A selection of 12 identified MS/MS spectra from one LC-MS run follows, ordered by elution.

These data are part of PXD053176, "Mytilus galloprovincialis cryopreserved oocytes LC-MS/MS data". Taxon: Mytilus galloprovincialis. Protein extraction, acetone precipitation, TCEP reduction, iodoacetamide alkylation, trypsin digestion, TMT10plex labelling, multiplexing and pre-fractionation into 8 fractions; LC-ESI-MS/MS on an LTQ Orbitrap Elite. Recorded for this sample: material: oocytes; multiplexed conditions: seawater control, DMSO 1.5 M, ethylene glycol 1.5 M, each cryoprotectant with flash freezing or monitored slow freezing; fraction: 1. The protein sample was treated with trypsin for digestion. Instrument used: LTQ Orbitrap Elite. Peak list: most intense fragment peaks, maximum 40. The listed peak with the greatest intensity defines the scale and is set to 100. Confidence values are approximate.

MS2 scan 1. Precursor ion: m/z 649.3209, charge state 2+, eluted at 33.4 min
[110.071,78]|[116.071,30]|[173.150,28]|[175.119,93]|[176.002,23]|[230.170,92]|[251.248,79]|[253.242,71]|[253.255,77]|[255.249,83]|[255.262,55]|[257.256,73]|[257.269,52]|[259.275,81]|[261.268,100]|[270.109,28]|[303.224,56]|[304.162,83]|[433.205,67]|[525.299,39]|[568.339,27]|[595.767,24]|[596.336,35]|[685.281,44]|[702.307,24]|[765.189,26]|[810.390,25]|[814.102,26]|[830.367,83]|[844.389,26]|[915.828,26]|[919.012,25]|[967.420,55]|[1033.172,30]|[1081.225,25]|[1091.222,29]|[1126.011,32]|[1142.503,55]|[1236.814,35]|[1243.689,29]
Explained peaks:
y1+	175.119
y2+	304.162
y3+	433.205
y6+	702.307
y8+	830.367
y9+	967.420
b3+	525.299
b4+	596.336
y6-NH3+	685.281
a1+	303.224
a4+	568.339
internal PGD	270.109
Imm-H	110.071
whole tag	230.170
ID: [TMT6plex]-THGAPGDEER
ID confidence: 0.99
Modifications: a TMT 6/10/11-plex tag on the N-terminus
Formula: C50[13C]4H85N16[15N]O20
Cleavages seen: 7 of 9
Observed mass: 1296.627 Da

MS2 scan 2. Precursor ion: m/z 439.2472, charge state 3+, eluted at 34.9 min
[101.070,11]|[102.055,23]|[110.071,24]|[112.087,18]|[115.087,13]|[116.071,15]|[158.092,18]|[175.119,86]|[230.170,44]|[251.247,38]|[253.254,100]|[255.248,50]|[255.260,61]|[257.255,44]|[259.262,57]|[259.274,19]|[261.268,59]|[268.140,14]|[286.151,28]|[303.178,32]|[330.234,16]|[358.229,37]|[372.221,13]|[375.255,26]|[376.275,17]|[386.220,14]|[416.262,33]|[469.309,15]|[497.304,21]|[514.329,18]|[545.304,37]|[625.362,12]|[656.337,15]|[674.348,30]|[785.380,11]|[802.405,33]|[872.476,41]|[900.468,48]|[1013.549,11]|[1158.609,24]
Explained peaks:
y1+	175.119
y2+	303.178
y3+	416.262
y4+	545.304
y5+	674.348
y6+	802.405
y6+++	268.140
b1+	358.229
b2+	514.329
b4++	386.220
b5+	900.468
b6+	1013.549
y1-NH3+	158.092
y2-NH3+	286.151
y5-H2O+	656.337
y6-NH3+	785.380
b2-NH3+	497.304
b3-NH3+	625.362
a1+	330.234
a5+	872.476
Imm-Q	101.070
Imm-E	102.055
Imm-R-NH3	112.087
whole tag	230.170
ID: [TMT6plex]-QRQEEIQR
ID confidence: 0.99
Modifications: a TMT 6/10/11-plex tag on the N-terminus
Formula: C51[13C]4H95N18[15N]O18
Cleavages seen: 7 of 7
From protein: PERQ amino acid-rich with GYF domain-containing protein (MGAL_10B014791, A0A8B6E2A2)
Observed mass: 1314.720 Da

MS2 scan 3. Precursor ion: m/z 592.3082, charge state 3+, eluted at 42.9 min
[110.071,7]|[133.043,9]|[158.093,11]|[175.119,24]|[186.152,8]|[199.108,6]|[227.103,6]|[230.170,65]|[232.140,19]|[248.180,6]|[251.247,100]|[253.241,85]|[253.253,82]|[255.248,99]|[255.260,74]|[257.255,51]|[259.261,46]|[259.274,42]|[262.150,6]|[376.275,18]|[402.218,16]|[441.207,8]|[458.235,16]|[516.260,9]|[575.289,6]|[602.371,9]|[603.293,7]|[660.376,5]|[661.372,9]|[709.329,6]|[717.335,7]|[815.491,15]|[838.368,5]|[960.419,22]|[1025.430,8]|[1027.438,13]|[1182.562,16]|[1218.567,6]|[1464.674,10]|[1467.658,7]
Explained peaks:
y1+	175.119
y2+	232.140
y4+	458.235
y5+	815.491
b2+	402.218
b3+	516.260
b4+	603.293
b5+	717.335
b7+	960.419
y1-NH3+	158.093
y4-NH3+	441.207
whole tag	230.170
ID: [TMT6plex]-GDNSNQDK[TMT6plex]PEGR
ID confidence: 0.99
Modifications: a TMT 6/10/11-plex tag on the N-terminus and a TMT 6/10/11-plex tag on K8
Formula: C66[13C]8H121N21[15N]2O27
Cleavages seen: 8 of 11
From protein: Uncharacterized protein (MGAL_10B091726, A0A8B6GY24)
Observed mass: 1773.903 Da

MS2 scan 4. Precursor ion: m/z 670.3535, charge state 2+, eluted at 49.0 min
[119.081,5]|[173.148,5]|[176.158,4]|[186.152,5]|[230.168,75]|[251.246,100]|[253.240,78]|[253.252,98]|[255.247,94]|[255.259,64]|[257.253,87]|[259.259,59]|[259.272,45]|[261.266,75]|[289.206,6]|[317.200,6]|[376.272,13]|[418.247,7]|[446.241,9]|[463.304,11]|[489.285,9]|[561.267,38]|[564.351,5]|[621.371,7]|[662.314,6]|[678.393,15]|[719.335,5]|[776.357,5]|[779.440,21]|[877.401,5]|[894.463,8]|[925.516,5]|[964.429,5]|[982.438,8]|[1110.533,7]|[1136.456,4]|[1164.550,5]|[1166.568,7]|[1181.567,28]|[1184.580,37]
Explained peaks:
y1+	376.272
y2+	463.304
y3+	564.351
y4+	621.371
y5+	678.393
y6+	779.440
y7+	894.463
b1+	317.200
b2+	446.241
b3+	561.267
b4+	662.314
b5+	719.335
b6+	776.357
b7+	877.401
b8+	964.429
a1+	289.206
a2+	418.247
whole tag	230.168
ID: [TMT6plex]-SEDTGGTSK[TMT6plex]
ID confidence: 0.99
Modifications: a TMT 6/10/11-plex tag on the N-terminus and a TMT 6/10/11-plex tag on K9
Formula: C49[13C]8H96N12[15N]2O22
Cleavages seen: 8 of 8
Observed mass: 1338.692 Da

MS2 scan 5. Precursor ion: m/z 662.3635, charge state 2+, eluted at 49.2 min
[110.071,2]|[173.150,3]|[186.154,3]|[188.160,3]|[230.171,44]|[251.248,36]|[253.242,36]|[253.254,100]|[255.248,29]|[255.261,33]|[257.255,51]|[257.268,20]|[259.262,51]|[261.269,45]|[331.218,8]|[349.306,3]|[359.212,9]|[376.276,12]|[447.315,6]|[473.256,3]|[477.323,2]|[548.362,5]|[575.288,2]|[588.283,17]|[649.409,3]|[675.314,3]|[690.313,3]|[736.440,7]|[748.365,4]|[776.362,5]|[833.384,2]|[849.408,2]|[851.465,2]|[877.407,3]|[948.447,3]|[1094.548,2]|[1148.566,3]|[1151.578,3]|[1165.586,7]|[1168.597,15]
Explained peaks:
y1+	376.276
y2+	447.315
y3+	548.362
y4+	649.409
y5+	736.440
y6+	851.465
b1+	359.212
b2+	473.256
b3+	588.283
b4+	675.314
b5+	776.362
b6+	877.407
b7+	948.447
a1+	331.218
a5+	748.365
whole tag	230.171
ID: [TMT6plex]-ENDSTTAK[TMT6plex]
ID confidence: 0.90
Modifications: a TMT 6/10/11-plex tag on the N-terminus and a TMT 6/10/11-plex tag on K8
Formula: C49[13C]8H96N12[15N]2O21
Cleavages seen: 7 of 7
From protein: Structural maintenance of chromosomes protein (MGAL_10B034073, A0A8B6DBH7)
Observed mass: 1322.712 Da

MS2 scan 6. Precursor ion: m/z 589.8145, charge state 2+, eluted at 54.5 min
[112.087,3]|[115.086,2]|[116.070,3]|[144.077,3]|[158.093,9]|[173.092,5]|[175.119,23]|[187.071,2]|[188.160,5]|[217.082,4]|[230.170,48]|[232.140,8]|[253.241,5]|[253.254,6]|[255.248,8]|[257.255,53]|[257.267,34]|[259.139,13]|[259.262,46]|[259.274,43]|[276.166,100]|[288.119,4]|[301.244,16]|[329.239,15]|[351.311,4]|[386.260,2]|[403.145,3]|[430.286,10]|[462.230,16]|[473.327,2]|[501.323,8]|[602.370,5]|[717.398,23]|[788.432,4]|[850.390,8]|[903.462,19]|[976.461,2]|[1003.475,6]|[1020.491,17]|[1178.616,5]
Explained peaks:
y1+	175.119
y2+	276.166
y4+	462.230
y8+	850.390
b1+	329.239
b2+	430.286
b3+	501.323
b4+	602.370
b5+	717.398
b6+	788.432
b7+	903.462
y1-NH3+	158.093
y2-NH3+	259.139
a1+	301.244
a3+	473.327
parent+	1178.616
internal TA	173.092
internal DA	187.071
internal TD	217.082
internal ATD	288.119
internal TDAD	403.145
Imm-R-NH3	112.087
whole tag	230.170
ID: [TMT6plex]-VTATDADTR
ID confidence: 0.99
Modifications: a TMT 6/10/11-plex tag on the N-terminus
Formula: C45[13C]4H84N13[15N]O19
Cleavages seen: 8 of 8
Observed mass: 1177.614 Da

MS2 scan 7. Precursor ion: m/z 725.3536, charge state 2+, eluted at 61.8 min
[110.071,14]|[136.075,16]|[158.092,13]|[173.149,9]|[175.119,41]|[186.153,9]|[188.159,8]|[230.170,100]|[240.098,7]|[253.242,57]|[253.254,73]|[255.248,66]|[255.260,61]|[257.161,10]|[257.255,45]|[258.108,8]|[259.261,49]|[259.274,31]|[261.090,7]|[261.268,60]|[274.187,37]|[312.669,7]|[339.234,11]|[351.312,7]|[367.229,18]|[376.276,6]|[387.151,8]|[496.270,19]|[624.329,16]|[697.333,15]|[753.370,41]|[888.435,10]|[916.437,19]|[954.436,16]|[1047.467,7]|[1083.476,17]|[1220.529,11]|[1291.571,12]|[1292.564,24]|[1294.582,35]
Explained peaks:
y1+	175.119
y2+	274.187
y5+	697.333
y7+	954.436
y8+	1083.476
b1+	367.229
b2+	496.270
b3+	624.329
b4+	753.370
b5+	916.437
b6+	1047.467
y1-NH3+	158.092
y2-NH3+	257.161
a1+	339.234
a5+	888.435
internal EQE	387.151
Imm-H	110.071
Imm-Y	136.075
whole tag	230.170
ID: [TMT6plex]-HEQEYMEVR
ID confidence: 0.99
Modifications: a TMT 6/10/11-plex tag on the N-terminus
Formula: C59[13C]4H97N16[15N]O20S
Cleavages seen: 8 of 8
From protein: p24 family protein beta-1 (MGAL_10B033489, A0A8B6CIC8)
Observed mass: 1448.693 Da

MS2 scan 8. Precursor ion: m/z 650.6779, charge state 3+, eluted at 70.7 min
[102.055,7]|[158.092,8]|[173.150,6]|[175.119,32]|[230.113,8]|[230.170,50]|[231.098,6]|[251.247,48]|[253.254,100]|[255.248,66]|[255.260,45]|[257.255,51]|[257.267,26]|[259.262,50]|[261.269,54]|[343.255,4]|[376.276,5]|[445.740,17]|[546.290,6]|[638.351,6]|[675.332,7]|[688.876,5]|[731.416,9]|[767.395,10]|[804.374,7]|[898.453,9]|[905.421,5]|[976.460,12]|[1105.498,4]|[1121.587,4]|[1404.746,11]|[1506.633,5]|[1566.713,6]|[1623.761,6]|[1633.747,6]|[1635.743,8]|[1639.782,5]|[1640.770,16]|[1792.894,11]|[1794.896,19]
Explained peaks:
y1+	175.119
y4+	546.290
y5+	675.332
y6+	804.374
y7+	905.421
y8+	976.460
y9+	1105.498
b8++	638.351
b9+	1404.746
b10++	767.395
y1-NH3+	158.092
Imm-E	102.055
whole tag	230.170
ID: [TMT6plex]-SGNK[TMT6plex]EATEEELER
ID confidence: 0.90
Modifications: a TMT 6/10/11-plex tag on the N-terminus and a TMT 6/10/11-plex tag on K4
Formula: C75[13C]8H138N20[15N]2O31
Cleavages seen: 8 of 12
From protein: Cullin 4 (MGAL_10B003390, A0A8B6EKH9)
Observed mass: 1949.012 Da

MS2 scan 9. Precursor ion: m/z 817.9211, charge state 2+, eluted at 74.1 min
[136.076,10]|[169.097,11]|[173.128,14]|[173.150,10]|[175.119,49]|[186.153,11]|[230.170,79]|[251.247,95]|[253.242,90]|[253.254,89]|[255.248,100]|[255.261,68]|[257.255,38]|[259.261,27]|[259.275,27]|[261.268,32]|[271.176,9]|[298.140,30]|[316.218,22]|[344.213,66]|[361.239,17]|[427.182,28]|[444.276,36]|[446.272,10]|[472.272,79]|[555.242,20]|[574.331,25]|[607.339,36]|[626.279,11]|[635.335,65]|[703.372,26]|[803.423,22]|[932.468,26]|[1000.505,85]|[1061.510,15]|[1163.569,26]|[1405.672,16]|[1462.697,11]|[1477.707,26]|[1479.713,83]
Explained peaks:
y1+	175.119
y4+	446.272
y5+	574.331
y6+	703.372
y9+	1000.505
y10+	1163.569
b1+	344.213
b2+	472.272
b3+	635.335
b5+	803.423
b6+	932.468
b7+	1061.510
y2-NH3+	271.176
a1+	316.218
a2+	444.276
a3+	607.339
internal PAE	298.140
internal PAEE	427.182
internal PAEEQ	555.242
internal PAEEQA	626.279
Imm-Y	136.076
whole tag	230.170
ID: [TMT6plex]-NQYPAEEQASIR
ID confidence: 0.99
Modifications: a TMT 6/10/11-plex tag on the N-terminus
Formula: C67[13C]4H112N19[15N]O24
Cleavages seen: 8 of 11
Observed mass: 1633.828 Da

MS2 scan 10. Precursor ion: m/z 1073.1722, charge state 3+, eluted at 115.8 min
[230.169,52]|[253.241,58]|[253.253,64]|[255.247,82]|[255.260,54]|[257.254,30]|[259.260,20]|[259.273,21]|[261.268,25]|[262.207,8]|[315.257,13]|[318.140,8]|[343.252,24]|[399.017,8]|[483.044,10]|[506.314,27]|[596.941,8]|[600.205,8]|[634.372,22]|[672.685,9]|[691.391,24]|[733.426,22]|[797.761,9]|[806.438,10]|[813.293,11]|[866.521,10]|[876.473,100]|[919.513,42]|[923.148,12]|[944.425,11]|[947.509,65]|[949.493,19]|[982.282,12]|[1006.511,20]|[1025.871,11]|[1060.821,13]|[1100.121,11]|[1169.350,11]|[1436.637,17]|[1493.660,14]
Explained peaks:
y4+	733.426
y6+	949.493
y7+	1006.511
y11+	1436.637
y12+	1493.660
b1+	343.252
b2+	506.314
b3+	634.372
b4+	691.391
b7+	876.473
b8+	947.509
a1+	315.257
a8+	919.513
whole tag	230.169
ID: [TMT6plex]-IYQGAGGAPPPGGEGGEGGDEEGSEK[TMT6plex]DEL
ID confidence: 0.90
Modifications: a TMT 6/10/11-plex tag on the N-terminus and a TMT 6/10/11-plex tag on K26
Formula: C130[13C]8H211N33[15N]2O53
Cleavages seen: 11 of 28
From protein: Endoplasmic reticulum chaperone BIP (MGAL_10B043700, A0A8B6DZ82)
Observed mass: 3216.495 Da

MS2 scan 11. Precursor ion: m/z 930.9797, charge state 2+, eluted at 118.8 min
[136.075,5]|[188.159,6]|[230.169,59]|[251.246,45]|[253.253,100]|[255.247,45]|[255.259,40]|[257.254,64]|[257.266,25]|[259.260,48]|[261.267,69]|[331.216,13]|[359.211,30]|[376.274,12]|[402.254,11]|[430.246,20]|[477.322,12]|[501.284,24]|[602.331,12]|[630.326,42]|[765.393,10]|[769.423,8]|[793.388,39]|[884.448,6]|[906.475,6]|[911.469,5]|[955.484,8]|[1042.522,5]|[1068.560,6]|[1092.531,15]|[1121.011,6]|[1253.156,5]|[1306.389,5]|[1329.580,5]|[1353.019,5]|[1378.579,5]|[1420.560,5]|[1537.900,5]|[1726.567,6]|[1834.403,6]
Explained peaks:
y1+	376.274
y2+	477.322
y4+	769.423
y5+	884.448
y6+	955.484
y7+	1068.560
b1+	359.211
b2+	430.246
b3+	501.284
b4+	630.326
b5+	793.388
b6+	906.475
b8+	1092.531
a1+	331.216
a2+	402.254
a4+	602.331
a5+	765.393
Imm-Y	136.075
whole tag	230.169
ID: [TMT6plex]-EAAEYIADEYTK[TMT6plex]
ID confidence: 0.99
Modifications: a TMT 6/10/11-plex tag on the N-terminus and a TMT 6/10/11-plex tag on K12
Formula: C78[13C]8H131N15[15N]2O28
Cleavages seen: 10 of 11
From protein: DNA replication licensing factor MCM3 (MGAL_10B046007, A0A8B6FWP8)
Observed mass: 1859.945 Da

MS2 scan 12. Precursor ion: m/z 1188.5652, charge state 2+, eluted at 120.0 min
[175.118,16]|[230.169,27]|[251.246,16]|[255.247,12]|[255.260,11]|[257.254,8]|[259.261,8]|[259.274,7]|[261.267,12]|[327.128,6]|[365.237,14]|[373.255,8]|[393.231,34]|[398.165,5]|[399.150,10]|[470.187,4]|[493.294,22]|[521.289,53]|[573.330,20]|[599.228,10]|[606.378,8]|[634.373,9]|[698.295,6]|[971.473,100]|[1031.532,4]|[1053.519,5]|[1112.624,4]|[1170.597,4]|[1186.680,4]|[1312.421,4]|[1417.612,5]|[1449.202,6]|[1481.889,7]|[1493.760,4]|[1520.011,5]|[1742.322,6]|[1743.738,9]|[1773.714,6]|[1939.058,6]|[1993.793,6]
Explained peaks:
y1+	175.118
y3+	373.255
y5+	573.330
y9+	971.473
b1+	393.231
b2+	521.289
b3+	634.373
b7+	1031.532
a1+	365.237
a2+	493.294
a3+	606.378
internal PND	327.128
internal PNDA	398.165
internal DPGE	399.150
internal PGEDA	470.187
internal PGEDAE	599.228
whole tag	230.169
ID: [TMT6plex]-YQIPNDAC[Carbamidomethyl]VDPGEDAEVVR
ID confidence: 0.90
Modifications: a TMT 6/10/11-plex tag on the N-terminus and carbamidomethylation on C8
Formula: C98[13C]4H159N26[15N]O36S
Cleavages seen: 8 of 18
From protein: Guanine nucleotide-binding protein G(s) subunit alpha (MGAL_10B058888, A0A8B6HDX4)
Observed mass: 2375.116 Da